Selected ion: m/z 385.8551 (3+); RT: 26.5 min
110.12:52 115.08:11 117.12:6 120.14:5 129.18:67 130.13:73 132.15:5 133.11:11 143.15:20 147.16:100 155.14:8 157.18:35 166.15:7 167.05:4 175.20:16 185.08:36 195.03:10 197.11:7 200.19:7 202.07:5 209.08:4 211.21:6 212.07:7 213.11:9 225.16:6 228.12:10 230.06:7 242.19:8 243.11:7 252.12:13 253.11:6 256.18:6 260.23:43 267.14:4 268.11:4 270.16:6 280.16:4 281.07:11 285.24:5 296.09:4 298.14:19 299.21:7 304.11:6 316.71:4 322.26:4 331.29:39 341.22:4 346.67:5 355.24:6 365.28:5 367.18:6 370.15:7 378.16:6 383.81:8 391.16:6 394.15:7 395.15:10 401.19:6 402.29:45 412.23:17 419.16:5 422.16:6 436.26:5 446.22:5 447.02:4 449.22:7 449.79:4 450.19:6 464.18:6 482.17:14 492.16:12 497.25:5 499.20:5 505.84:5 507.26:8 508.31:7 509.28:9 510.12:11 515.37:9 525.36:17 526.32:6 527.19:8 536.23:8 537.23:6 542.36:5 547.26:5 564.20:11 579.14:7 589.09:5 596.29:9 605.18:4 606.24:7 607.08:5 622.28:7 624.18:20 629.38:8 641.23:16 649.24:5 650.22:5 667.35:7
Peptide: DNC[Carbamidomethyl]HNIAAIK
Certainty: 0.99
Intensity explained: 41% | Protein's organism: Prymnesium parvum | Neutral mass: 1154.543 Da
Peak annotations: 110.12 = imm(H), 129.18 = y_1-H2O, 130.13 = y_1-NH3, 147.16 = y_1, 213.11 = b_2-NH3, 230.06 = b_2, 260.23 = y_2, 331.29 = y_3, 402.29 = y_4, 510.12 = b_4-NH3, 515.37 = y_5, 527.19 = b_4, 629.38 = y_6, 641.23 = b_5

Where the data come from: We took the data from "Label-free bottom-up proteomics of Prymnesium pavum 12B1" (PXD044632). Organism(s): Prymnesium parvum. Recorded for this sample: strain: 12B1; material: lyophilized cell pellet; extract: tryptic peptides (urea/SDS lysate). Protease for the digest: trypsin. Data were collected with HCD fragmentation on Orbitrap Fusion. Low-resolution MS/MS; allow 0.5 m/z on fragment masses.